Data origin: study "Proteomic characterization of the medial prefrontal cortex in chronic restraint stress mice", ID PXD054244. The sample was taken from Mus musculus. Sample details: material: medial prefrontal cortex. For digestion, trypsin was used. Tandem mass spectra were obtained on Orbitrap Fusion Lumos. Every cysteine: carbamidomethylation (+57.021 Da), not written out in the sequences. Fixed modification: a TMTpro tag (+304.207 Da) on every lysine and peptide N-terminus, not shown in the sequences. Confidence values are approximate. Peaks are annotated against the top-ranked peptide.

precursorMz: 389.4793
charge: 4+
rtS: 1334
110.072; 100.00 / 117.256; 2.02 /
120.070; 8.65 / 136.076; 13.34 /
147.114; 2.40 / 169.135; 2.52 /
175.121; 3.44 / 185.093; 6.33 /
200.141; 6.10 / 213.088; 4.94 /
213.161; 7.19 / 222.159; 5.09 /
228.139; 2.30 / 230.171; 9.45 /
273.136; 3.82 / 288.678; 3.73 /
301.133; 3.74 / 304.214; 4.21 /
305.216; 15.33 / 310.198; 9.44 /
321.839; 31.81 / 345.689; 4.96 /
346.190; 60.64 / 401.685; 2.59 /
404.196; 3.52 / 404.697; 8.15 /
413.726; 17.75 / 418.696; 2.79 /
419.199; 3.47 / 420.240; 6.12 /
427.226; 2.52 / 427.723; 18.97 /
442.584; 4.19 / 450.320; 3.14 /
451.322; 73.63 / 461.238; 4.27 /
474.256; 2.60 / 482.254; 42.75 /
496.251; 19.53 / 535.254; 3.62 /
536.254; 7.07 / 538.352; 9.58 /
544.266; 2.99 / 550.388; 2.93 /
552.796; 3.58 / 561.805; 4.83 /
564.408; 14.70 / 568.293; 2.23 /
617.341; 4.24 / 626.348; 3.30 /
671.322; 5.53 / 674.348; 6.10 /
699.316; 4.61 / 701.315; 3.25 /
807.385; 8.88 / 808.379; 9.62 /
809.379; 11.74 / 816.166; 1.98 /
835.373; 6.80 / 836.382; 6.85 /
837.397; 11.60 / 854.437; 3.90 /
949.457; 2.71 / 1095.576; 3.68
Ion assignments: 451.322 (y1 +K); 564.408 (y2 +L); 420.240 (b1 +D); 288.678 (b2++ +R); 346.190 (b3++ +D); 854.437 (b4 +Y); 427.723 (b4++); 496.251 (b5++ +H); 552.796 (b6++ +L); 674.348 (b3-NH3); 273.136 (internal YH-CO); 301.133 (internal YH); 110.072 (immonium H); 136.076 (immonium Y); 305.216 (cleaved tag)
Interpretation: DRDYHLK
Reliability: 99%
Modified residues: only the fixed ones
Calculated mass: 1553.8811 Da
Precursor error: +4.5 ppm
Protein match: Phosphatidylinositol 3,4,5-trisphosphate-dependent Rac exchanger 1 protein (Prex1, Q69ZK0)
Location: 526-532
Precursor neutral mass: 1553.888 Da